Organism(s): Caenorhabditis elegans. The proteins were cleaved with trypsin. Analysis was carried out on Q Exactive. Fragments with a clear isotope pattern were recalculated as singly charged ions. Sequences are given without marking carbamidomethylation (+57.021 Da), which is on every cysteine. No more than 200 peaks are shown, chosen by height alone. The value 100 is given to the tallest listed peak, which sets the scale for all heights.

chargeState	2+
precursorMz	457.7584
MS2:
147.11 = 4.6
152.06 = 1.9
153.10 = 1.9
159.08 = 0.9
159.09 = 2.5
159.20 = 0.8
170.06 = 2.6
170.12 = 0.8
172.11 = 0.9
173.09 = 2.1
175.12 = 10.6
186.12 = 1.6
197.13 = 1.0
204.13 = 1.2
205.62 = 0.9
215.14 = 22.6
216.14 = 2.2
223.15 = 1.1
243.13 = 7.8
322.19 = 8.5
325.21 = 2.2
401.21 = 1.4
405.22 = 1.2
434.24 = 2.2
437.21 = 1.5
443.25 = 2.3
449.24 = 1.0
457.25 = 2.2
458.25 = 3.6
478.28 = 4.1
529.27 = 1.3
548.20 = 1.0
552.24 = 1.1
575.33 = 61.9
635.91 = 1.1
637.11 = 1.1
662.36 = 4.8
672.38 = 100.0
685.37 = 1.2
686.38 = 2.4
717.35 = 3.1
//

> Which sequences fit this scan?
1. IEPPGVFR (0.99)

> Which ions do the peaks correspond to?
175.12 [y1]; 322.19 [y2]; 478.28 [y4]; 575.33 [y5]; 672.38 [y6]; 401.21 [y7^2]; 243.13 [b2]; 215.14 [a2]; 449.24 [precursor-NH3^2]; 216.14 [a2+i]